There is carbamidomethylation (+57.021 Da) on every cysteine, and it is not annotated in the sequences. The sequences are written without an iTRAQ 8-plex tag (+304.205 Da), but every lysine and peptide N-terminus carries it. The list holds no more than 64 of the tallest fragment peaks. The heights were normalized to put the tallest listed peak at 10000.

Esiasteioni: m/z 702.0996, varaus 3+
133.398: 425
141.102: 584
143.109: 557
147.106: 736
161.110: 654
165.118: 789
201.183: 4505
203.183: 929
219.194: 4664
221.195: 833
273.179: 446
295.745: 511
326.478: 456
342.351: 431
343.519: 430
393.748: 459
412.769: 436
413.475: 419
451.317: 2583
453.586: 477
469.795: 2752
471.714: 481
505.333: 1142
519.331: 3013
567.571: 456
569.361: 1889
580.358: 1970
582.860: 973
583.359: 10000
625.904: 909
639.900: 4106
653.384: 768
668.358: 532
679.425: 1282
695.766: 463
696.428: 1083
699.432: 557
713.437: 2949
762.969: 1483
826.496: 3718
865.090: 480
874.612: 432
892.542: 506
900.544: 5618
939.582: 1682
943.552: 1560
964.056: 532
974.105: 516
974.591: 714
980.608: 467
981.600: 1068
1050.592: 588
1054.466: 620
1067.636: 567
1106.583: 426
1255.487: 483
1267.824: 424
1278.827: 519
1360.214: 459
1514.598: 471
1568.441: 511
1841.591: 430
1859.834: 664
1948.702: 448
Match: SKNVQIFVEK (near certain)
Mods: only the fixed ones; Monoisotopic mass: 2103.2820 Da; Precursor error: -2.4 ppm; Bonds covered: 7 of 9; Observed mass: 2103.277 Da; Order taken from the database: S1-N3
Peak labels:
- y(1), 451.317
- b(3)++, 469.795
- b(4)++, 519.331
- y(2), 580.358
- b(5)++, 583.359
- b(6)++, 639.900
- y(3), 679.425
- precursor-NH3+++, 696.428
- b(7)++, 713.437
- b(8)++, 762.969
- y(4), 826.496
- y(5), 939.582
- y(6), 1067.636

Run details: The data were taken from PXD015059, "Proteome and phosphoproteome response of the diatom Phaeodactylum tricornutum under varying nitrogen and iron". The sample was prepared from Phaeodactylum tricornutum. The sample: material: cells; fraction: fraction 2. Measurements were performed with LTQ Orbitrap Velos as the instrument.